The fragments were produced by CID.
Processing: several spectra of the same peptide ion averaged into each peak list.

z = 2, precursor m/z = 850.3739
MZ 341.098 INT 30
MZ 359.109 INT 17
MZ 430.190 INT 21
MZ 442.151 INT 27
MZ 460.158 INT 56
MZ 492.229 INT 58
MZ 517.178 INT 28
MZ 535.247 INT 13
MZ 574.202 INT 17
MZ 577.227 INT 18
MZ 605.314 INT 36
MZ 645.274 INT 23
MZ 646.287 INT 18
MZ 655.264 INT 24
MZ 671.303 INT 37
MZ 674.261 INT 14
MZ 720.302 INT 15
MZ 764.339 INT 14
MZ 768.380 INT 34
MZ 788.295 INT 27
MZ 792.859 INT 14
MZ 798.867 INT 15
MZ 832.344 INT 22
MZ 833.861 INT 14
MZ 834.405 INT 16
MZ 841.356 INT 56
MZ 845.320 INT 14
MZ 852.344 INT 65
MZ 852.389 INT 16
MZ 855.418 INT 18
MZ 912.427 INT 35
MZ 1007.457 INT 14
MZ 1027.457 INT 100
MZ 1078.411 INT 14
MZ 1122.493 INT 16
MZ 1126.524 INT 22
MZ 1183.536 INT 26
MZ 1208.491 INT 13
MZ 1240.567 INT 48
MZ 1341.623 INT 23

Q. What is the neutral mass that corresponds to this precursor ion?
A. That works out to 1698.733 Da: (m/z − 1.00728) × 2.

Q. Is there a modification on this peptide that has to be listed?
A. Yes. Reportable: deamidation on N1.

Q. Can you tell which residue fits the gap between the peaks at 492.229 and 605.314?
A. The two peaks differ by 113.085; this matches leucine or isoleucine (L/I), residue mass 113.084.

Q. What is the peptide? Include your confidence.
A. N[Deamidated]GGETGGVDGSYLSETR (prob. 99%)

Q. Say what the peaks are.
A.
ion	m/z
y(9)	1027.457
y(4)	492.229
prec-H2O++	841.356
b(5)	460.158
y(12)	1240.567
y(13)++	671.303
y(5)	605.314
y(8)	912.427
y(6)	768.380
b(4)-H2O	341.098
b(6)	517.178
b(9)	788.295
b(5)-H2O	442.151
y(11)	1183.536
b(8)-H2O	655.264
y(13)	1341.623
y(10)	1126.524
y(7)	855.418
b(7)	574.202
b(4)	359.109
b(12)-NH3	1078.411
y(15)++	764.339
y(16)++	792.859
b(10)	845.320
b(13)	1208.491

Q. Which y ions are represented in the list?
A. y4, y5, y6, y7, y8, y9, y10, y11, y12, y13, y15 and y16.

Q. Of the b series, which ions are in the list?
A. b4, b5, b6, b7, b9, b10 and b13.

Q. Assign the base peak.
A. The identity of the m/z 1027.457 peak is y(9): the last 9 residues (DGSYLSETR), charge 1+.

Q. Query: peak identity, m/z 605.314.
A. m/z 605.314, ion y(5), the last 5 residues (LSETR), charge 1+.